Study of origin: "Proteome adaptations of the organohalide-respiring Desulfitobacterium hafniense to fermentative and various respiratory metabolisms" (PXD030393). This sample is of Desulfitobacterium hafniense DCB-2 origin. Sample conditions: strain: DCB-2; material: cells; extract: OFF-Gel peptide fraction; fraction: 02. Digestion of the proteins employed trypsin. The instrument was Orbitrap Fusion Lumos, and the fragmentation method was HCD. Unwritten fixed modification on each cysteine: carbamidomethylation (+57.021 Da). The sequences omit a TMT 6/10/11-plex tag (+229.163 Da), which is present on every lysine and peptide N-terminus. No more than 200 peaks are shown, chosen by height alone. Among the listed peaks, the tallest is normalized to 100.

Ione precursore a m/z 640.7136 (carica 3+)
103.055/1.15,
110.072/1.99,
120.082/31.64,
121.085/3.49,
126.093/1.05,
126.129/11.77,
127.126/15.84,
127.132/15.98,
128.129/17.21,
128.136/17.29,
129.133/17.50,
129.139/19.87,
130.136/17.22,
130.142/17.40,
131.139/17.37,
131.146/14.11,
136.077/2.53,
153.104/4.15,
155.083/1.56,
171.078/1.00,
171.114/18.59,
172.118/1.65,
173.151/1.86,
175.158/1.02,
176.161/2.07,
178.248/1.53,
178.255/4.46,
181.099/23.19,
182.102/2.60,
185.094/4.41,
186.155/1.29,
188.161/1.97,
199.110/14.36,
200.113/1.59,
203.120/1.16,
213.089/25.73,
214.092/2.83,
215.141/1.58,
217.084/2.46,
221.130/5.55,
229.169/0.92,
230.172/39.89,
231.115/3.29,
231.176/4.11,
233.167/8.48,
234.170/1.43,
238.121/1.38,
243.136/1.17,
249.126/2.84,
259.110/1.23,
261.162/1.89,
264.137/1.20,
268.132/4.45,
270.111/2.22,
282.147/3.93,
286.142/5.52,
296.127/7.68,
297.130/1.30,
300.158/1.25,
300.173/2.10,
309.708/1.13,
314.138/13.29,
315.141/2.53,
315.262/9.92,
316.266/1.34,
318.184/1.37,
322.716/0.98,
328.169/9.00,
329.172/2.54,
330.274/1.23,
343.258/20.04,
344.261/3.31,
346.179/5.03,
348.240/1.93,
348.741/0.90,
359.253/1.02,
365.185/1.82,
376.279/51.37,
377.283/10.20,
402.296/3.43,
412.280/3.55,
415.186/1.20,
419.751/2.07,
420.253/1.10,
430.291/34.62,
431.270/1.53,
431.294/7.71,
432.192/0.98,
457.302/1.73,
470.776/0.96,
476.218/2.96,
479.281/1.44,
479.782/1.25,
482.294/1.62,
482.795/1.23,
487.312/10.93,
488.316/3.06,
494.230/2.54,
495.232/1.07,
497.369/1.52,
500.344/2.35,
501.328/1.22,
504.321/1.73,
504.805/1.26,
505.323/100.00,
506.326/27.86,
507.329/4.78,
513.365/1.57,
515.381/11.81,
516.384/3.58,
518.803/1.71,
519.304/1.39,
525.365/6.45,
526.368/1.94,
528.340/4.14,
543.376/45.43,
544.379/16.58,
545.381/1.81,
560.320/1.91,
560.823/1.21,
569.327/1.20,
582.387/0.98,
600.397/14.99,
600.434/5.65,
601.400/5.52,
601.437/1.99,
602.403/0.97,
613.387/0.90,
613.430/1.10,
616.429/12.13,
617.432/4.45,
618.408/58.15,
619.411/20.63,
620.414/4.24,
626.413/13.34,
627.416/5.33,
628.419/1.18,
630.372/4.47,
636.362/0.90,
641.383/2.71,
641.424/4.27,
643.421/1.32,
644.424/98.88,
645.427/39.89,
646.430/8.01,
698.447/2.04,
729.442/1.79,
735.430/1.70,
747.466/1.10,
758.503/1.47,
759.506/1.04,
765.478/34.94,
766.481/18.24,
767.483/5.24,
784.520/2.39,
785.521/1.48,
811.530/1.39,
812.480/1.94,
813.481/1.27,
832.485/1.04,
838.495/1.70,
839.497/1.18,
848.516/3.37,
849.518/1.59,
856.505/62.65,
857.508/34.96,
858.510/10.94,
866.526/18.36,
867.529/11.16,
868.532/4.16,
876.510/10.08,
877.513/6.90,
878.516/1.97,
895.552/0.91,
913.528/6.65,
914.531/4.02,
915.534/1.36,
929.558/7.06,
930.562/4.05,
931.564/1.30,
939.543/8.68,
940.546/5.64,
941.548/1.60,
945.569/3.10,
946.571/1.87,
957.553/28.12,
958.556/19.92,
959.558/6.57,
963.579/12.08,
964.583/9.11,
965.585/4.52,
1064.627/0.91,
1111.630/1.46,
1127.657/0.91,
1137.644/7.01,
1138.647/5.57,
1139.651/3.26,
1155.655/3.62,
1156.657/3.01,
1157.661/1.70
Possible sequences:
1. LSLTPDTPTFIEK	confident, 99%
Mods: only the fixed ones
Chemical formula: C83[13C]8H148N16[15N]2O26
Explained intensity: 90%
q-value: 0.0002
Organism: Desulfitobacterium hafniense
Neutral mass: 1919.119 Da
Residues whose order the peaks leave open: P5-D6
Explained peaks: {"505.32": "y2", "644.42": "b4", "856.51": "b6", "618.41": "y3", "376.28": "y1", "543.38": "b3", "230.17": "cleaved tag", "645.43": "b4 M+1", "857.51": "b6 M+1", "765.48": "y4", "430.29": "b2", "120.08": "Imm-F", "957.55": "b7", "506.33": "y2 M+1", "213.09": "int(PD)", "181.10": "int(TP-H2O)", "619.41": "y3 M+1", "343.26": "b1", "958.56": "b7 M+1", "129.14": "tag reporter", "171.11": "int(TP-CO)", "866.53": "y5", "766.48": "y4 M+1", "129.13": "tag reporter", "130.14": "tag reporter", "131.14": "tag reporter", "128.14": "tag reporter", "130.14": "tag reporter", "128.13": "tag reporter", "544.38": "b3 M+1", "127.13": "tag reporter", "127.13": "tag reporter", "600.40": "y3-H2O", "199.11": "int(TP)", "131.15": "tag reporter", "626.41": "b4-H2O", "314.14": "int(TPD)", "616.43": "a4", "963.58": "y6", "515.38": "a3", "126.13": "tag reporter", "867.53": "y5 M+1", "858.51": "b6 M+2", "487.31": "y2-H2O", "377.28": "y1 M+1", "315.26": "a1", "964.58": "y6 M+1", "328.17": "int(PTF-H2O)", "939.54": "b7-H2O", "233.17": "int(FI-CO)", "646.43": "b4 M+2", "431.29": "b2 M+1", "296.13": "int(TPD-H2O)", "929.56": "a7", "1137.64": "b9-H2O", "959.56": "b7 M+2", "525.37": "b3-H2O", "940.55": "b7-H2O M+1", "1138.65": "b9-H2O M+1", "221.13": "int(TF-CO)", "601.40": "y3-H2O M+1", "627.42": "b4-H2O M+1", "767.48": "y4 M+2", "346.18": "int(PTF)", "507.33": "y2 M+2", "965.59": "y6 M+2", "617.43": "a4 M+1", "185.09": "int(PD-CO)", "620.41": "y3 M+2", "868.53": "y5 M+2", "231.18": "cleaved tag M+1", "930.56": "a7 M+1", "282.15": "int(TPT-H2O)", "1155.66": "b9", "516.38": "a3 M+1", "412.28": "b2-H2O", "121.09": "Imm-F M+1", "402.30": "a2", "848.52": "y5-H2O", "344.26": "b1 M+1", "231.12": "int(TF-H2O)", "1139.65": "b9-H2O M+2", "945.57": "y6-H2O", "488.32": "y2-H2O M+1", "1156.66": "b9 M+1", "249.13": "int(TF)", "214.09": "int(PD) M+1", "182.10": "int(TP-H2O) M+1", "329.17": "int(PTF-H2O) M+1", "315.14": "int(TPD) M+1", "217.08": "int(DT)", "526.37": "b3-H2O M+1", "261.16": "int(FI)", "946.57": "y6-H2O M+1", "545.38": "b3 M+2", "838.50": "b6-H2O", "1157.66": "b9 M+2", "172.12": "int(TP-CO) M+1", "482.29": "y6++", "941.55": "b7-H2O M+2", "200.11": "int(TP) M+1", "849.52": "y5-H2O M+1", "215.14": "int(LT)", "234.17": "int(FI-CO) M+1", "316.27": "a1 M+1", "931.56": "a7 M+2", "297.13": "int(TPD-H2O) M+1", "300.16": "int(TPT)", "482.80": "y6++ M+1", "415.19": "int(TPDT)", "839.50": "b6-H2O M+1", "628.42": "b4-H2O M+2", "243.14": "int(IE)", "309.71": "y3++", "747.47": "y4-H2O", "359.25": "y1-NH3", "602.40": "y3-H2O M+2", "1064.63": "y7", "1127.66": "a9"}